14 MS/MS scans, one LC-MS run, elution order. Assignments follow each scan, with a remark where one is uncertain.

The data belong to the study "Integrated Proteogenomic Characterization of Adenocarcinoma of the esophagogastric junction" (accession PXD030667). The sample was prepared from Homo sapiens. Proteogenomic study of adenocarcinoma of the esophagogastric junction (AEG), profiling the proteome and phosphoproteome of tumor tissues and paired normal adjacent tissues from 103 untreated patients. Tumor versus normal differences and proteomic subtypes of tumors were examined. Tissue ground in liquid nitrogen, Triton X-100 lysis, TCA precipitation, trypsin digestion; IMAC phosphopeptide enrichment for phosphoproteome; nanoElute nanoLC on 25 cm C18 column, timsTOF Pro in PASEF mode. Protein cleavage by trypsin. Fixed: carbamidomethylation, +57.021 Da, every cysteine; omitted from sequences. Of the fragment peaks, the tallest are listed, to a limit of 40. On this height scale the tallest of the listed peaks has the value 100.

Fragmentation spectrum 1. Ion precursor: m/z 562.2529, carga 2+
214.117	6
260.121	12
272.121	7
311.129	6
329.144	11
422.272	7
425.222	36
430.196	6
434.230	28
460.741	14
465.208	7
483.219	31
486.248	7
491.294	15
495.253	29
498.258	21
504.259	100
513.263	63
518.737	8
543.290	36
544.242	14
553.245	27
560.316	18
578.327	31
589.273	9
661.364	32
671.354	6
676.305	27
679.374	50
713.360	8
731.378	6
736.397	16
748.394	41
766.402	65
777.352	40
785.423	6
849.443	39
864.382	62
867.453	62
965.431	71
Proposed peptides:
* SATSTSS(ph)FKK (0.98)
Fragment annotation: y8 = 965.431; y7-H3PO4 = 766.402; precursor-H3PO4(2+) = 513.263; y8-H3PO4 = 867.453; y7 = 864.382; y6-H3PO4 = 679.374; y6 = 777.352; y8(2+) = 483.219; y5-H3PO4 = 578.327; y8-H3PO4(2+) = 434.230; precursor-H2O(2+) = 553.245; y5 = 676.305; y4-H3PO4 = 491.294; b3 = 260.121; b4-H2O = 329.144; y4 = 589.273; y9(2+) = 518.737; y3 = 422.272; b5-H2O = 430.196

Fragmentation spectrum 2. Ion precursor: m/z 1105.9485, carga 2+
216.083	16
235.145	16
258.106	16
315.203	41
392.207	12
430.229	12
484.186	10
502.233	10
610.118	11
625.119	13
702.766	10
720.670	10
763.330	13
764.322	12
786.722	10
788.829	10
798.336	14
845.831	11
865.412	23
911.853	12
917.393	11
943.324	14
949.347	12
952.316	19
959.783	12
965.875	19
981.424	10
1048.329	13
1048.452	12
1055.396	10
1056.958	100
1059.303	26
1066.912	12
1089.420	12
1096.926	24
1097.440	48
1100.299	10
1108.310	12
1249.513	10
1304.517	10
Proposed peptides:
* YVQEQDSGQSGS(ph)PSHNDPAK (0.75)
* YVQEQDSGQS(ph)GSPSHNDPAK (0.10)
* something unlisted (0.15)
The site of the modification is ambiguous.
Fragment annotation for the leading candidate: precursor-H3PO4(2+) = 1056.958; precursor-NH3(2+) = 1097.440; y3 = 315.203; precursor-H2O(2+) = 1096.926; y8 = 865.412; y18-H2O(2+) = 965.875; a2 = 235.145; internal QE = 258.106; b6 = 763.330; y4 = 430.229; y10 = 1089.420; b4-H2O = 502.233; y12 = 1304.517

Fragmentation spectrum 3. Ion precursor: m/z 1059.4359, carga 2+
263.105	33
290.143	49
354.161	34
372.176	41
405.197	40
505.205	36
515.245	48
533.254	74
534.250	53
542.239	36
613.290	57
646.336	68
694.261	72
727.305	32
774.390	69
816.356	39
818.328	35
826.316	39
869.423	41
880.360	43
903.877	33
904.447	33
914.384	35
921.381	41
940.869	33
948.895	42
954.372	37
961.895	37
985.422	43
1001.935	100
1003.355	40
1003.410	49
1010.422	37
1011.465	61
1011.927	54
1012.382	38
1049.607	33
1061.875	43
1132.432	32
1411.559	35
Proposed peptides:
* Q(deam)EIESETT(ph)SEEQIQEEK (0.60)
* something unlisted (0.40)
Fragment annotation: y4 = 533.254; y6 = 774.390; y5 = 646.336; y4-H2O = 515.245; b3 = 372.176; y15-H2O(2+) = 921.381; y3 = 405.197; precursor-H3PO4(2+) = 1010.422; b7 = 818.328; b3-H2O = 354.161

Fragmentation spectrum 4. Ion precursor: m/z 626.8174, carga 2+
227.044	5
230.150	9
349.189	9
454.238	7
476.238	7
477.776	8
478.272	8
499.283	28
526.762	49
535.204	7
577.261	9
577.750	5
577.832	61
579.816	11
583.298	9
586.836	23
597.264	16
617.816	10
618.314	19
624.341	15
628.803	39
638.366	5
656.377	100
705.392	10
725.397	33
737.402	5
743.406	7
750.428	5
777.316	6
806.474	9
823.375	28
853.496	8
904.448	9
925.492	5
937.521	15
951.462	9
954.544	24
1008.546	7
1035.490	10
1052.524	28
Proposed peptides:
* SITKS(ph)PPLMAK (0.99)
Fragment annotation: y6 = 656.377; precursor-H3PO4(2+) = 577.832; y9(2+) = 526.762; y7-H3PO4 = 725.397; y9 = 1052.524; y7 = 823.375; b5-H3PO4 = 499.283; y9-H3PO4 = 954.544; b5 = 597.264; b9-H3PO4 = 937.521; b9 = 1035.490; precursor-H2O(2+) = 617.816; y10(2+) = 583.298; b8-H3PO4 = 806.474; y8 = 951.462; internal TK = 230.150; b8 = 904.448; y3 = 349.189; y8-H3PO4 = 853.496; y9-H3PO4(2+) = 477.776; b10-H3PO4 = 1008.546; y8(2+) = 476.238

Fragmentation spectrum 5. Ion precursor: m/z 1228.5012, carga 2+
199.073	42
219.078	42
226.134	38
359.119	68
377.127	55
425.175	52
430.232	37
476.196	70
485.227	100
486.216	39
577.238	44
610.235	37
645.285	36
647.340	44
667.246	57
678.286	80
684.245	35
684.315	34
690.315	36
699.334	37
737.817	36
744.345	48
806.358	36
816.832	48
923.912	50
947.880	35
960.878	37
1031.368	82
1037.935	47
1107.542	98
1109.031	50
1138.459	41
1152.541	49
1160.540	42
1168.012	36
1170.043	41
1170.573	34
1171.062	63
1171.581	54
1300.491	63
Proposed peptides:
* RCS(ph)VTSMESTVSSGTQTTVQDD (0.80)
* something unlisted (0.20)
Fragment annotation: b4-H3PO4 = 485.227; b8 = 1031.368; y6 = 678.286; y4 = 476.196; y3-H2O = 359.119; b11-H2O = 1300.491; y3 = 377.127; b15-H2O(2+) = 816.832; y5 = 577.238; y11 = 1138.459; y7 = 806.358; b5 = 684.245

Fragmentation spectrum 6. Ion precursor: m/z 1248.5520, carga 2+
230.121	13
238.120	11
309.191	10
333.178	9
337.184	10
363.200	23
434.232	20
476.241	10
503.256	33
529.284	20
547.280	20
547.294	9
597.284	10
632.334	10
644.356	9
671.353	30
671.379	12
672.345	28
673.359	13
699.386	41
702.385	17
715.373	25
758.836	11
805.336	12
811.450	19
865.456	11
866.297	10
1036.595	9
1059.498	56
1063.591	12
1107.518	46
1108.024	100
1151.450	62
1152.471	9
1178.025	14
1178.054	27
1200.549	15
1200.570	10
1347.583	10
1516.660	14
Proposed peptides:
* T(ph)TPPPAPAPAPAPVPSTDECEDAK (0.65)
* TT(ph)PPPAPAPAPAPVPSTDECEDAK (0.25)
The site of the modification is ambiguous.
Fragment annotation for the leading candidate: y22(2+) M+1 = 1108.024; y10 = 1151.450; y22(2+) = 1107.518; b8-H3PO4 = 715.373; internal PPPA = 363.200; y12 = 1347.583; b5-H3PO4 = 476.241; internal PVPSTD = 597.284; y3 = 333.178; b6-H3PO4 = 547.294

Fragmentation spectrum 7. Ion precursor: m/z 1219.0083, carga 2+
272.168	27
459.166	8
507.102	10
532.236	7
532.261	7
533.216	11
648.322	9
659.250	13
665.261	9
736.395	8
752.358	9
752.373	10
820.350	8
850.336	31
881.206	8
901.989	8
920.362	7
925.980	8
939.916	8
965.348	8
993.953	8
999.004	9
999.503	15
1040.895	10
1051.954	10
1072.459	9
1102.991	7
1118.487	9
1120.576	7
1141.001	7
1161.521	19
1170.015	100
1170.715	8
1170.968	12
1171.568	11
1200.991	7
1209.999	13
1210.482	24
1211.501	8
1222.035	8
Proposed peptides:
* RMEDEGGFPVPQEN(deam)GQPES(ph)PR (0.55)
* something unlisted (0.45)
Fragment annotation: precursor-H3PO4(2+) = 1170.015; y7 = 850.336; y2 = 272.168; precursor-NH3(2+) = 1210.482; precursor-H2O(2+) = 1209.999; y7-H3PO4 = 752.373; y5 = 665.261; b10 = 1118.487

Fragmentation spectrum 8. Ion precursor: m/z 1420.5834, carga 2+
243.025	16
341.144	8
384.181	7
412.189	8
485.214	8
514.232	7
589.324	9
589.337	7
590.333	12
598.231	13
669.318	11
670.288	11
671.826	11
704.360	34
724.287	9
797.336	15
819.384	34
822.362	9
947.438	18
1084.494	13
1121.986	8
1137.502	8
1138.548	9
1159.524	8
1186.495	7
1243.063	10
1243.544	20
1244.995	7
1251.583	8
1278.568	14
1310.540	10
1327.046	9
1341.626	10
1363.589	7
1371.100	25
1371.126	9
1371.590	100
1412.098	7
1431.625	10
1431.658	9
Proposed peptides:
* ADAPDAGAQSDS(ph)ELPSYHQN(deam)DVSLDR at M+1 (0.70)
* something unlisted (0.30)
Fragment annotation: precursor-H3PO4(2+) M+1 = 1371.590; y7 = 819.384; y6 = 704.360; precursor-H3PO4(2+) = 1371.100; y8 = 947.438; b9 = 797.336; y9 = 1084.494; y5 M+1 = 590.333; b14-H3PO4 = 1310.540; y24(2+) = 1327.046; y12 = 1431.658; y5 = 589.324; internal PDAG = 341.144; internal PSYH = 485.214

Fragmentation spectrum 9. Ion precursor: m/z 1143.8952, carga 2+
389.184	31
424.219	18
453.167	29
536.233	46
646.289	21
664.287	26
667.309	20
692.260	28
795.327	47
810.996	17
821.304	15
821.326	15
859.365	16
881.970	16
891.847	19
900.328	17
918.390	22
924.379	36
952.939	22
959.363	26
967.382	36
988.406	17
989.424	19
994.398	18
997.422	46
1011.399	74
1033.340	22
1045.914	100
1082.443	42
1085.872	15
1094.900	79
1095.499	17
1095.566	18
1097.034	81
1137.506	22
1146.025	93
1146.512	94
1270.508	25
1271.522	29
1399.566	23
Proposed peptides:
* S(ph)ATLS(ph)S(ph)TESTASEMQEEMK (0.25)
* SAT(ph)LS(ph)S(ph)TESTASEMQEEMK (0.15)
* S(ph)ATLS(ph)ST(ph)ESTASEMQEEMK (0.10)
* SAT(ph)LS(ph)ST(ph)ESTASEMQEEMK (0.10)
* something unlisted (0.40)
The site of the modification is ambiguous.
Fragment annotation for the leading candidate: precursor-H3PO4(2+) = 1094.900; y8 = 1011.399; y6 = 795.327; y4 = 536.233; y9 = 1082.443; y7 = 924.379; y3-H2O = 389.184; b4 = 453.167; y11 M+1 = 1271.522; y5 = 664.287; y11 = 1270.508; y12 = 1399.566; y5-H2O = 646.289

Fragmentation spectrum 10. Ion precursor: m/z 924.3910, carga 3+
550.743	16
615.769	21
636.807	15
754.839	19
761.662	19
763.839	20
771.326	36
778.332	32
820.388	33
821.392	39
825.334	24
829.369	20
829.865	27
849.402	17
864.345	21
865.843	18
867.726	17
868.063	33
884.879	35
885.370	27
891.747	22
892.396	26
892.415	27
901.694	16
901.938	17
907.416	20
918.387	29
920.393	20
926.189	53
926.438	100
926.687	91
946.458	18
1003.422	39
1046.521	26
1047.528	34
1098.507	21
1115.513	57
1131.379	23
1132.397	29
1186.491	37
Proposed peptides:
* GEFHQEFQPEPSLLGDSTNS(ph)GEER at M+1 (0.20)
* GEFHQEFQPEPSLLGDS(ph)TNSGEER at M+1 (0.10)
* GEFHQEFQPEPSLLGDST(ph)NSGEER at M+1 (0.05)
* something unlisted (0.65)
The site of the modification is ambiguous.
Fragment annotation for the leading candidate: b8 = 1003.422; y14(2+) = 771.326; b14(2+) = 820.388; precursor-NH3(3+) = 918.387; y10 = 1131.379; b13(2+) = 763.839; b13-H2O(2+) = 754.839; b9(2+) = 550.743

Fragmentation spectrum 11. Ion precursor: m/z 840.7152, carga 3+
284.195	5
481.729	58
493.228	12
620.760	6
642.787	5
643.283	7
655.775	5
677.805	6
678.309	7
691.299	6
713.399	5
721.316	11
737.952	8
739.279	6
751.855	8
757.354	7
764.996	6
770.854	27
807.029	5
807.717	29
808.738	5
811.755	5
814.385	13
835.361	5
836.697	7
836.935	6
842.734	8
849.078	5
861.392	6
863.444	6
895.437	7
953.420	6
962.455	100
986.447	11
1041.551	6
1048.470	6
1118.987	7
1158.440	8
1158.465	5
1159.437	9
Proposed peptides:
* EHGPENIVMAIAGNKCDLS(ph)DIR at M+1 (0.25)
* something unlisted (0.75)
Fragment annotation: precursor-H3PO4(3+) = 807.717; y12(2+) = 721.316; y10-NH3(2+) = 620.760; b16(2+) = 861.392; y11-H2O(2+) = 655.775

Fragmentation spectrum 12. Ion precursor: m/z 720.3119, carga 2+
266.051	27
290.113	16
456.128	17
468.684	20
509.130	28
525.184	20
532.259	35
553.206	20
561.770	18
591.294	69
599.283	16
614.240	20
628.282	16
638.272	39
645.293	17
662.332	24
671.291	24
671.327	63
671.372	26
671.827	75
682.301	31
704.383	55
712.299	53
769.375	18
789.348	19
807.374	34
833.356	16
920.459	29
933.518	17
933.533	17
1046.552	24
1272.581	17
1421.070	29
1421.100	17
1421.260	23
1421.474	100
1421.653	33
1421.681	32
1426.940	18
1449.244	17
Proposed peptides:
* PS(ph)EDNLISEVEK (0.90)
Fragment annotation: precursor-H3PO4(2+) M+1 = 671.827; y5 = 591.294; precursor-H3PO4(2+) = 671.327; y6 = 704.383; b6-H3PO4 = 638.272; b4 = 509.130; y9 = 1046.552; b5-H3PO4 = 525.184

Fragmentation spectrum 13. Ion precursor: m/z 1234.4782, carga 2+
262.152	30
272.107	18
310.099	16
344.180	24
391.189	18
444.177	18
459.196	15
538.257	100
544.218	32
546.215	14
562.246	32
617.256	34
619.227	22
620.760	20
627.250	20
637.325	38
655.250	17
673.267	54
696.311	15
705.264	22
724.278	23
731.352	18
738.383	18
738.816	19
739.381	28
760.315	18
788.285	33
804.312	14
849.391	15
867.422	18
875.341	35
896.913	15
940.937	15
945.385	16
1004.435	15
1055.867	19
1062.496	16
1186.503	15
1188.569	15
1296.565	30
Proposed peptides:
* TEDPTEMASLDS(ph)DEETVFESR (0.75)
* TEDPTEMAS(ph)LDSDEETVFESR (0.25)
The site of the modification is ambiguous.
Fragment annotation for the leading candidate: y4 = 538.257; b6 = 673.267; y5 = 637.325; b8 = 875.341; internal PTEMAS = 617.256; b5 = 544.218; y2 = 262.152; y3 = 391.189; y7 = 867.422; y6 = 738.383; b6-H2O = 655.250; b7 = 804.312

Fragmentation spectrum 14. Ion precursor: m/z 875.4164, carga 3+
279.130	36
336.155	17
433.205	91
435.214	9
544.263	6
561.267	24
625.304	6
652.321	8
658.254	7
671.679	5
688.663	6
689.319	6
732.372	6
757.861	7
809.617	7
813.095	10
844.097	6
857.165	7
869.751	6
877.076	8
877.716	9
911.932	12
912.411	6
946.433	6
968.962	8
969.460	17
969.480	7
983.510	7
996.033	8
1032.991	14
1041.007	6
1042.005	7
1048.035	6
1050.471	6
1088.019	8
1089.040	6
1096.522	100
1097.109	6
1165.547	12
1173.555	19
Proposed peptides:
* AS(ph)PHATPSTLHFPTSPIIQQPGPY (0.30)
* ASPHATPSTLHFPTS(ph)PIIQQPGPY (0.30)
* ASPHAT(ph)PSTLHFPTSPIIQQPGPY (0.20)
* ASPHATPS(ph)TLHFPTSPIIQQPGPY (0.05)
* something unlisted (0.15)
The site of the modification is ambiguous.
Fragment annotation for the leading candidate: b20(2+) = 1096.522; y4 = 433.205; y2 = 279.130; y5 = 561.267; b22(2+) = 1173.555; y3 = 336.155; b17(2+) = 911.932; b20-NH3(2+) = 1088.019; b19-H3PO4(2+) = 983.510; b15-H3PO4(2+) = 757.861; precursor-NH3(3+) = 869.751; y6 = 689.319